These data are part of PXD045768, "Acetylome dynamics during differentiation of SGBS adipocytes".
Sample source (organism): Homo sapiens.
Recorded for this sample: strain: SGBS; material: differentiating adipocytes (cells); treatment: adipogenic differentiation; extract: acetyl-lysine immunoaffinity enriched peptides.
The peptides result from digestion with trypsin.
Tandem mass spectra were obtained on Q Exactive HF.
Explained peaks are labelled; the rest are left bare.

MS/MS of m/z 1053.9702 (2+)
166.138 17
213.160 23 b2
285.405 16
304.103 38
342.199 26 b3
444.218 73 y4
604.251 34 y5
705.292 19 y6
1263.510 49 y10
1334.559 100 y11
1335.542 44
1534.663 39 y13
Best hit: VLEAC(cam)SIAC(cam)NK(ac)NTC(cam)PGDR - highly likely
Mods: carbamidomethylation on C5, carbamidomethylation on C9, acetylation on K11 and carbamidomethylation on C14
Elemental formula: C83H139N27O31S3
Calculated mass: 2105.9292 Da
Mass error: -1.6 ppm
Cleavages seen: 8 of 17
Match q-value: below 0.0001
Protein's organism: Homo sapiens